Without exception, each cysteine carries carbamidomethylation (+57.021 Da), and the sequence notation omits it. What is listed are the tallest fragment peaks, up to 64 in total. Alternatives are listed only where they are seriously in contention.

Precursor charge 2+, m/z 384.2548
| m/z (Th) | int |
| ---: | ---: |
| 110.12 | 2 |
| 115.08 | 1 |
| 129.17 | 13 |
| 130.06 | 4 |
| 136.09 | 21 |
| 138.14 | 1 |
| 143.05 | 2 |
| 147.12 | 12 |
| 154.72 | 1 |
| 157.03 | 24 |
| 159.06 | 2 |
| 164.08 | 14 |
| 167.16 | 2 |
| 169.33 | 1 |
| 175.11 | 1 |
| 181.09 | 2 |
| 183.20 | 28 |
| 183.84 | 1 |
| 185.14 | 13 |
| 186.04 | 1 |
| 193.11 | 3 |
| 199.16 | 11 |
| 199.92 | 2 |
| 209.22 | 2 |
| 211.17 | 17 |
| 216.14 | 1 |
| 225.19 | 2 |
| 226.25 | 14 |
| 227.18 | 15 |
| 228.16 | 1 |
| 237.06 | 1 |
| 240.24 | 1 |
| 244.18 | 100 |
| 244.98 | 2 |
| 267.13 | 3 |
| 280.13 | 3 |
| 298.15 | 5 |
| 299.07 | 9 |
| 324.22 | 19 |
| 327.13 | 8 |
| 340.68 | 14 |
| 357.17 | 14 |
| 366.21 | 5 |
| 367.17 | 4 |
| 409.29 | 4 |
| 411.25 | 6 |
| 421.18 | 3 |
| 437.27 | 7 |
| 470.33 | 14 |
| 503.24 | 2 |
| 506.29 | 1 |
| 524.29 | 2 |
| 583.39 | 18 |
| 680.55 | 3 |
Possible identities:
#1 SPILLPK, probability 99%
Modifications: none | Chemical formula: C37H66N8O9 | Bonds covered: 6 of 6 | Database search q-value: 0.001 | Order not fixed by the main ion series: none
Annotated peaks: y1-H2O 129.17, y1 147.12, a2 157.03, b2 185.14, y2 244.18, b3-H2O 280.13, b3 298.15, y6^2 340.68, y3 357.17, b4 411.25, y4 470.33, b5 524.29, y5 583.39, y6 680.55

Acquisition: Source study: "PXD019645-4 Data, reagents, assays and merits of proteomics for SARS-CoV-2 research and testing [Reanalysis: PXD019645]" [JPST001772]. The peptides come from proteins digested with trypsin. Instrument | Orbitrap Fusion Lumos. Expect fragment mass errors of up to 0.5 m/z.